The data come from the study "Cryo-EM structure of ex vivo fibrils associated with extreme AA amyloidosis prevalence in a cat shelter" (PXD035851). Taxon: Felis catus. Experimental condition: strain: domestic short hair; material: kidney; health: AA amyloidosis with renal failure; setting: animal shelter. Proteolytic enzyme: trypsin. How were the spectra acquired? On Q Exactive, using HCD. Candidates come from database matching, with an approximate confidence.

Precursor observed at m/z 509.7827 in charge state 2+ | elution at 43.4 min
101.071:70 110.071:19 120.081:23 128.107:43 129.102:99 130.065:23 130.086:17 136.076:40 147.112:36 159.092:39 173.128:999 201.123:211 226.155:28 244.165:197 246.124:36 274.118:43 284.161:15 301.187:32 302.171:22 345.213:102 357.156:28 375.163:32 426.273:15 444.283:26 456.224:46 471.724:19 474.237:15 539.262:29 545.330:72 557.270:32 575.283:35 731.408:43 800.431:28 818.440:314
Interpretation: TVSWTVTPK
ID confidence: 0.99
Formula: C47H75N11O14
Theoretical neutral mass: 1017.5495 Da
Mass error: +1.3 ppm
Intensity explained: 90%
Bond coverage: 7 of 8
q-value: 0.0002
Species: Felis catus
Observed mass: 1017.551 Da
Assigned peaks: 147.112 y1+ | 244.165 y2+ | 345.213 y3+ | 444.283 y4+ | 545.330 y5+ | 731.408 y6+ | 818.440 y7+ | 201.123 b2+ | 474.237 b4+ | 575.283 b5+ | 129.102 y1-H2O+ | 130.086 y1-NH3+ | 226.155 y2-H2O+ | 426.273 y4-H2O+ | 800.431 y7-H2O+ | 456.224 b4-H2O+ | 557.270 b5-H2O+ | 173.128 a2+ | 246.124 int. SW-CO | 274.118 int. SW | 284.161 int. TVT-H2O | 302.171 int. TVT | 357.156 int. SWT-H2O | 375.163 int. SWT | 159.092 imm(W)